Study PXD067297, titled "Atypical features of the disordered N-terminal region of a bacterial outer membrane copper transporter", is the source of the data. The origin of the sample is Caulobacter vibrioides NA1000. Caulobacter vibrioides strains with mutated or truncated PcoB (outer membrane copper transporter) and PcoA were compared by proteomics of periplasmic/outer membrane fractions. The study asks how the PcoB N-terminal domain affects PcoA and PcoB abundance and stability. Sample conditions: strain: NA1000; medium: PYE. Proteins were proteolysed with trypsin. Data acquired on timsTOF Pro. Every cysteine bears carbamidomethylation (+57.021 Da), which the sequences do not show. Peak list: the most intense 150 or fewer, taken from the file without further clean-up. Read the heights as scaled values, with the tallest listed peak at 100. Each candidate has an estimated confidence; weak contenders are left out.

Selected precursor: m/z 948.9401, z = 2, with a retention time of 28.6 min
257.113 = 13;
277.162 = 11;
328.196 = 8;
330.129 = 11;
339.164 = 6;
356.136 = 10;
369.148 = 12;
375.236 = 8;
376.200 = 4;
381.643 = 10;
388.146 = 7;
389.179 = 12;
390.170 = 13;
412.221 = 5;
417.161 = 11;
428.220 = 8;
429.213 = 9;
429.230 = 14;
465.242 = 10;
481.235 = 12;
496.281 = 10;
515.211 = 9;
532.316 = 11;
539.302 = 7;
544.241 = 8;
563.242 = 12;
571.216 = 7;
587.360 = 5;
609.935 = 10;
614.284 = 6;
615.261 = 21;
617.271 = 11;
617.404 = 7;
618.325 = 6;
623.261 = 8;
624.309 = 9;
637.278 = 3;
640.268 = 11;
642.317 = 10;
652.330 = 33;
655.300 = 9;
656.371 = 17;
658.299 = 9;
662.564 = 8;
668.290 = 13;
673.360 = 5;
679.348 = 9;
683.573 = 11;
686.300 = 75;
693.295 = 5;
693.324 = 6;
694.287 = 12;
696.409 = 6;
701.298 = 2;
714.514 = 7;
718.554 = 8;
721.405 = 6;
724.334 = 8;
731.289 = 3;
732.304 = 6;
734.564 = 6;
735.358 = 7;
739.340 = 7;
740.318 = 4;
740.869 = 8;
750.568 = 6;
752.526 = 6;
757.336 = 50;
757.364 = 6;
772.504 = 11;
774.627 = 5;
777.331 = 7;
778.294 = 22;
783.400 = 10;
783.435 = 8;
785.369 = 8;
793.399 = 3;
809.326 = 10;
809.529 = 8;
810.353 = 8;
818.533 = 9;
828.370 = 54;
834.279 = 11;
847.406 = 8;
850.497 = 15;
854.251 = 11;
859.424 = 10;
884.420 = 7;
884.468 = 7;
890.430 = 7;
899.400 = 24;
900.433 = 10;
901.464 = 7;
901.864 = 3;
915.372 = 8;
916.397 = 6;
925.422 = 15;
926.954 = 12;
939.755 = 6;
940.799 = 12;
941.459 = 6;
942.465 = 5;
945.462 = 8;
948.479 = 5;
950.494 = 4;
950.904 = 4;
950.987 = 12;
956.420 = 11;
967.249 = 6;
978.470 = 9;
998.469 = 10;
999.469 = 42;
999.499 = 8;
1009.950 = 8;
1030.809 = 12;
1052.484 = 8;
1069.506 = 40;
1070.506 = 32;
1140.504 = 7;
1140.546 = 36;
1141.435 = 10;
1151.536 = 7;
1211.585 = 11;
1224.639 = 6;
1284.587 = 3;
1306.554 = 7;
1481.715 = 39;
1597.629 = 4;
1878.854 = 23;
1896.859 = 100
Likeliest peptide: DVDSPTAAAAGGTMNYVTR
P(correct): 0.99
Calculated monoisotopic mass: 1895.8683 Da
Error: -1.4 ppm
Share of listed intensity explained: 32%
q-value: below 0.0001
Peak assignments: 330.129 b3, 375.236 y3, 412.221 PTAAA internal, 417.161 b4, 615.261 b6, 652.330 y5, 658.299 a7, 668.290 b7-H2O, 686.300 b7, 740.869 y15++, 757.336 b8, 810.353 b9-H2O, 828.370 b9, 884.420 y7, 899.400 b10, 941.459 y8, 942.465 y8 13C, 956.420 b11, 998.469 y9, 1052.484 y10-NH3, 1069.506 y10, 1070.506 y10 13C, 1140.546 y11, 1211.585 y12